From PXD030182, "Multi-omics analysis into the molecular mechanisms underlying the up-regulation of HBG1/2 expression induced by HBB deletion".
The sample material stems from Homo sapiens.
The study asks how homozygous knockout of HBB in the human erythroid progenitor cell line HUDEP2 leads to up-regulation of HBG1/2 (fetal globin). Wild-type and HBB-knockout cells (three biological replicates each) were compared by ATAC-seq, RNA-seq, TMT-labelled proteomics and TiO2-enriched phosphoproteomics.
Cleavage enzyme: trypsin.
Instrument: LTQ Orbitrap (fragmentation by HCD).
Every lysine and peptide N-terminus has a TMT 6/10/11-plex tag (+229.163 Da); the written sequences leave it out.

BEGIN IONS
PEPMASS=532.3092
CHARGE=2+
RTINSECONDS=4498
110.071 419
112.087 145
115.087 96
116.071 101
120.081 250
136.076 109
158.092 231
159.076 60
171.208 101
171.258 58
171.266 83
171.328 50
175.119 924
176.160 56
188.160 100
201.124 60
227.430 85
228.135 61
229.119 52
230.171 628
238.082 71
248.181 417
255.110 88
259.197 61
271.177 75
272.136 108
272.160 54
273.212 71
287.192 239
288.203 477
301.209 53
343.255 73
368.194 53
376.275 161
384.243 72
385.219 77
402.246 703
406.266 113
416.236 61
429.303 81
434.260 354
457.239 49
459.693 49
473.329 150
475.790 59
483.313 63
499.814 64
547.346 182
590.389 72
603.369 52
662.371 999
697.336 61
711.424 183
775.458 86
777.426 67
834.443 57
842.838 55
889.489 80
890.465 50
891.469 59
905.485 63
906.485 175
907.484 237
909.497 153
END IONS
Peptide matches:
  GFLDLNR 95%
Modified residues: only the fixed ones; Chemical formula: C45[13C]4H79N12[15N]O13; Precursor mass error: +1.3 ppm; Share of listed intensity explained: 52%; Source protein: 18S rRNA aminocarboxypropyltransferase (TSR3, Q9UJK0); Species: Homo sapiens; Precursor neutral mass: 1062.604 Da; Order not fixed by the main ion series: none
Ions assigned:
175.119	y1
402.246	y3
777.426	y6
287.192	b1
434.260	b2
547.346	b3
662.371	b4
775.458	b5
158.092	y1-NH3
272.136	y2-NH3
385.219	y3-NH3
259.197	a1
406.266	a2
201.124	LD-CO internal
228.135	LN internal
229.119	LD internal
112.087	imm. R-NH3
120.081	imm. F
230.171	tag ion